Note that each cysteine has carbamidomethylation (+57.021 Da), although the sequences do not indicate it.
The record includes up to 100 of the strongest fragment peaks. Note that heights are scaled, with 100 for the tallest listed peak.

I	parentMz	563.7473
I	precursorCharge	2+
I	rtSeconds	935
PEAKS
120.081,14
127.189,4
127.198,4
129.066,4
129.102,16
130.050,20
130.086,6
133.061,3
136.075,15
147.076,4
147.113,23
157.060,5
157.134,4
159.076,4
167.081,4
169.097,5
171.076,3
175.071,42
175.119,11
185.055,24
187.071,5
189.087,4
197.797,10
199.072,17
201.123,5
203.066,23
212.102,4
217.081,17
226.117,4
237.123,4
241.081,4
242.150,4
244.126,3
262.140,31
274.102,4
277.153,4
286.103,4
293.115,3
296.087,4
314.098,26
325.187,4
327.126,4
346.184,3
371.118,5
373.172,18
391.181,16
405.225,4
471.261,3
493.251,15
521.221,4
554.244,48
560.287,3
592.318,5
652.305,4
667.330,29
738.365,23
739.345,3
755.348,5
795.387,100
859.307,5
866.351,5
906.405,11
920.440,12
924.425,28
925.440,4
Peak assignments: y7 (795.387) | y4 (554.244) | a2 (175.071) | y2 (262.140) | y5 (667.330) | y8 (924.425) | b3-H2O (314.098) | b2-H2O (185.055) | y6 (738.365) | y1 (147.113) | b2 (203.066) | y3-H2O (373.172) | int(SE-H2O) (199.072) | int(SE) (217.081) | y1-H2O (129.102) | y3 (391.181) | Y immonium (136.075) | y1-NH3 (130.086) | int(EG) (187.071) | b4-H2O (371.118) | int(LY) (277.153) | int(GAL) (242.150) | int(GA) (129.066) | int(SE-CO) (189.087) | int(LYED) (521.221) | int(SEG) (274.102) | int(EG-CO) (159.076) | int(YE) (293.115) | y2-H2O (244.126)
Best match: DSEGALYEDK (prob. 99%)
Modified residues: none
Formula: C47H71N11O21
Calculated monoisotopic mass: 1125.4826 Da
Mass error: -2.3 ppm
Source protein: Hephaestin (HEPH, A0A2B4SD74)
Position in protein: 139-148
Species: Stylophora pistillata
Precursor neutral mass: 1125.480 Da
Stretches of unproven order: D1-S2

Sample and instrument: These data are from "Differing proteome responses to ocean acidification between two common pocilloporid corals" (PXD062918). In terms of species, the sample is from Stylophora pistillata. Recorded for this sample: material: whole body tissue; treatment: seawater pCO2 ~480 ppm (control); time: 62 days; medium: seawater at 28 C; method: Q Exactive HF, label-free. Proteolysis: trypsin. Frag. method: HCD.